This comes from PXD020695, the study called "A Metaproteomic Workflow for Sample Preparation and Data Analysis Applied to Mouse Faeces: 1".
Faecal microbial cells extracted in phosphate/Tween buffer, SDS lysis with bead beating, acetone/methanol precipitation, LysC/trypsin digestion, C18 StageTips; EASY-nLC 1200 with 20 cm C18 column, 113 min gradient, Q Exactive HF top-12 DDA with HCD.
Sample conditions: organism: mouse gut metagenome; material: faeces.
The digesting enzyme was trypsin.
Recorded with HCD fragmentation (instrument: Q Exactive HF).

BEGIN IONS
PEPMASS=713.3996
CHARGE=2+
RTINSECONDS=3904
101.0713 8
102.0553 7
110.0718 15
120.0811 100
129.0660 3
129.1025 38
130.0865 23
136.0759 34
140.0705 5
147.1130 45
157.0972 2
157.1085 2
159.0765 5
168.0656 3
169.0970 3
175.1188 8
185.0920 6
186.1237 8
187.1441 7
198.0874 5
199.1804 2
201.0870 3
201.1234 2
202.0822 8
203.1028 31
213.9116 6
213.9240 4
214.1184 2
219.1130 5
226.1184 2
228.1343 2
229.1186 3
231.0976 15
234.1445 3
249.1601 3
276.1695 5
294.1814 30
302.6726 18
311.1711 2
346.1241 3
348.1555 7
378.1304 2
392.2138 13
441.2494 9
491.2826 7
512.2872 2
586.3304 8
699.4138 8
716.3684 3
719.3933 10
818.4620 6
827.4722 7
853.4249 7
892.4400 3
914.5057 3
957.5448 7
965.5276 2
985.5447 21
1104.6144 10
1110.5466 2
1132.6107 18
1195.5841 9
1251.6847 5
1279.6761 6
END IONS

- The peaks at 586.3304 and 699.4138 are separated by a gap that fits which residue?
  Between the peaks lies a gap of 113.0834, matching leucine or isoleucine (L/I), for which the residue mass is 113.0841.

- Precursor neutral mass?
  1424.785 Da, which is the difference m/z − 1.00728 multiplied by 2.

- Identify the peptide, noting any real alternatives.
  - RTNTILQSAFFK (99%)

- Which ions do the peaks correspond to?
  101.0713 = immonium Q | 120.0811 = immonium F | 129.1025 = y1-H2O | 130.0865 = y1-NH3 | 147.1130 = y1 | 159.0765 = int SA | 219.1130 = int AF | 276.1695 = y2-H2O | 294.1814 = y2 | 441.2494 = y3 | 512.2872 = y4 | 586.3304 = b5 | 699.4138 = b6 | 827.4722 = b7 | 914.5057 = b8 | 957.5448 = a9 | 985.5447 = b9 | 1104.6144 = a10 | 1132.6107 = b10 | 1251.6847 = a11 | 1279.6761 = b11

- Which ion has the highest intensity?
  The ion observed at m/z 120.0811 is immonium F. It represents the immonium ion of phenylalanine.

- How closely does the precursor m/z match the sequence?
  The deviation from the calculated m/z of 713.3961 is +4.9 ppm.

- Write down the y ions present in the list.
  y1, y2, y3 and y4.